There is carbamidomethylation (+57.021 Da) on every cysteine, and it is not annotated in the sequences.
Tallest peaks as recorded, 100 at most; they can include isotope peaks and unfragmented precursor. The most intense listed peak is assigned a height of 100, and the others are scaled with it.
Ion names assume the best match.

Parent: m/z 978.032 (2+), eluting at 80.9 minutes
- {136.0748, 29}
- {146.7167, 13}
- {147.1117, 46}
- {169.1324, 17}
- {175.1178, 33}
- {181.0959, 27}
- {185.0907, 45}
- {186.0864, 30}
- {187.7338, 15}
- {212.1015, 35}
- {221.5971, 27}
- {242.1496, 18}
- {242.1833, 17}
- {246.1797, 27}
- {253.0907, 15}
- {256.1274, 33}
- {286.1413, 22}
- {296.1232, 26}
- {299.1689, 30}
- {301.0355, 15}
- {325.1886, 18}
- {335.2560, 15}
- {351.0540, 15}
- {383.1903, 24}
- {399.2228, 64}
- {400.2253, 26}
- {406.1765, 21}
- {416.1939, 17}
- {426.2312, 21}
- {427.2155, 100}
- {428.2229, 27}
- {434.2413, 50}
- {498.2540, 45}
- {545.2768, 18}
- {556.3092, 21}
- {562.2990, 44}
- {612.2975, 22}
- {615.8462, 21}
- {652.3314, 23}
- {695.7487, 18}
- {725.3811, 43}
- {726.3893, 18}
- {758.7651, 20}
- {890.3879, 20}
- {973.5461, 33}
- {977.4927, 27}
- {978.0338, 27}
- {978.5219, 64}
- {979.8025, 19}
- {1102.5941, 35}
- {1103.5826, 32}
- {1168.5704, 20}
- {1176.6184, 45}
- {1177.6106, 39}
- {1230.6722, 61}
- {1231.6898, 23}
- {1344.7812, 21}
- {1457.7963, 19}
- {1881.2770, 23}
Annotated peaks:
147.1117: y1 +K
246.1797: y2 +V
434.2413: y4 +GM
562.2990: y5 +Q
973.5461: y9
1102.5941: y10 +E
1230.6722: y11 +K
615.8462: y11++
1457.7963: y13 +NL
427.2155: b4
498.2540: b5 +A
612.2975: b6 +N
725.3811: b7 +L
545.2768: y5-NH3
296.1232: b3-H2O
185.0907: a2
286.1413: a3
399.2228: a4
978.0338: prec++
186.0864: AN internal
242.1496: QL internal
242.1833: LK internal
299.1689: LAN internal
416.1939: QGMV internal
400.2253: a4 M+1
428.2229: b4 M+1
726.3893: b7 M+1
Peptide matches:
1. [Gln->pyro-Glu]-QTTLANLKEGQLIQGMVK | 99%
Modifications: cyclisation to pyroglutamate on the N-terminus | Formula: C85H147N23O27S | Explained intensity: 54% | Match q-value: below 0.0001 | Source protein: Small ribosomal subunit protein bS1 (rpsA, A0A0K2G782) | Neutral mass: 1954.049 Da

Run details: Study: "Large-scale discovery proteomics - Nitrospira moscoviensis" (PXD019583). The biological source of the sample is Nitrospira moscoviensis. Recorded for this sample: run type: fraction series; strain: M-1; genome: NZ_CP011801.1; material: cells; medium: NOB mineral salts medium with nitrite; setting: membrane bioreactor, steady state; extract: soluble protein fraction, high pH reversed-phase fractionated; fraction: high pH fraction 6. enzyme=trypsin. Spectrometer: Q Exactive.